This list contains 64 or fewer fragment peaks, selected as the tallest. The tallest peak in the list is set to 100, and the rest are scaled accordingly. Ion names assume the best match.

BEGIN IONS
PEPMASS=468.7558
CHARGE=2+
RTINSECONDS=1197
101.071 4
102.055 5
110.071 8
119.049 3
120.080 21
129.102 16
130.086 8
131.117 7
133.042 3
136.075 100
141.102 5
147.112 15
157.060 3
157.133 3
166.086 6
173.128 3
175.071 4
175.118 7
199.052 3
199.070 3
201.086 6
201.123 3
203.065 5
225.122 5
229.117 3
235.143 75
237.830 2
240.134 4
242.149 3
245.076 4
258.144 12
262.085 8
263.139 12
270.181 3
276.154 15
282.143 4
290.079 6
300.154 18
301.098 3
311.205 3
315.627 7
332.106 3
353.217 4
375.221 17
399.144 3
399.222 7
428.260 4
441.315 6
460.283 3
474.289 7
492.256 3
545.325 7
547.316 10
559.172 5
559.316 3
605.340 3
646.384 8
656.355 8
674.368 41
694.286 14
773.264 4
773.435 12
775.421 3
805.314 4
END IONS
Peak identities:
136.075 → Y immonium
235.143 → a2+
674.368 → y6+
300.154 → int(VEA)
375.221 → y3+
129.102 → y1-H2O+
276.154 → y2+
147.112 → y1+
773.435 → y7+
258.144 → y2-H2O+
263.139 → b2+
130.086 → y1-NH3+
656.355 → y6-H2O+
545.325 → y5+
399.222 → int(VEAV)
474.289 → y4+
201.086 → int(EA)
102.055 → E immonium
282.143 → int(VEA-H2O)
229.117 → int(VE)
270.181 → int(AVV)
201.123 → int(VE-CO)
Proposed peptides:
* YVEAVVEK, 99%
Molecular formula: C43H69N9O14 | Calculated mass: 935.4964 Da | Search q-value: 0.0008 | Protein match: Uncharacterized protein LOC116298266 (LOC116298266, A0A6P8I4W3) | Position in protein: 22-29 | Order not shown by the fragments: none

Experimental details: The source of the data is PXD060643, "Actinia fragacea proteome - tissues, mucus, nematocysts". The sample was taken from Actinia fragacea. Experimental condition: extract: SDT buffer protein extract, trypsin digest. Enzyme used for proteolysis: trypsin. The spectra were recorded on Q Exactive HF.